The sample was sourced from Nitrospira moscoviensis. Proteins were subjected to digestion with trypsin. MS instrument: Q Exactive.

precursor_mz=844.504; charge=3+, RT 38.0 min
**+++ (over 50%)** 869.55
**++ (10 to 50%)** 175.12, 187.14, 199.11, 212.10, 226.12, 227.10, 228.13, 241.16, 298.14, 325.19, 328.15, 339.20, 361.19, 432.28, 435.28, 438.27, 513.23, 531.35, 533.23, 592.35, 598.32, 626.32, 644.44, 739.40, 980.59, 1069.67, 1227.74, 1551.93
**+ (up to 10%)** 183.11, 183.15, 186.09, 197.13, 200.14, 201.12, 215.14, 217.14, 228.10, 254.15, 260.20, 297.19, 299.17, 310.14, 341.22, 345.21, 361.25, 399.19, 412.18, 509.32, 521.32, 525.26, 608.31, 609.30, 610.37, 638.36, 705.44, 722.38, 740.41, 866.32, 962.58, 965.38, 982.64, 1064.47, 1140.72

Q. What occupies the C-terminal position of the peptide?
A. It is lysine (K).

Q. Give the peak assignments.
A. 260.20 is y2 +IK | 361.25 is y3 +T | 432.28 is y4 +A | 531.35 is y5 +V | 644.44 is y6 +L | 869.55 is y8 +PQ | 435.28 is y8++ | 982.64 is y9 +I | 1069.67 is y10 +S | 1140.72 is y11 +A | 1227.74 is y12 +S | 1551.93 is y15 +PNI | 199.11 is b2 +TP | 328.15 is b3 +E | 399.19 is b4 +A | 513.23 is b5 +N | 626.32 is b6 +I | 739.40 is b7 +I | 980.59 is b9 +KL | 310.14 is b3-H2O | 608.31 is b6-H2O | 609.30 is b6-NH3 | 722.38 is b7-NH3 | 962.58 is b9-H2O | 598.32 is a6 | 183.11 is internal-IS-H2O | 186.09 is internal-AN | 187.14 is internal-TI-CO | 197.13 is internal-TI-H2O | 200.14 is internal-NI-CO | 201.12 is internal-IS | 212.10 is internal-PN | 215.14 is internal-TI | 226.12 is internal-PQ | 227.10 is internal-PE | 228.13 is internal-NI | 298.14 is internal-PEA | 299.17 is internal-ANI | 325.19 is internal-LPN | 339.20 is internal-IPQ | 341.22 is internal-NII | 438.27 is internal-LPNI | 638.36 is internal-PEANII

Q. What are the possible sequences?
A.
  TPEANIIKLPNISASIPQLVATIK (very strong, 99%)

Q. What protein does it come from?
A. Isocitrate dehydrogenase [NADP] (idh, A0A0K2G8E9), residues 76 to 99.

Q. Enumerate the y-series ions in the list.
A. y2, y3, y4, y5, y6, y8, y9, y10, y11, y12 and y15.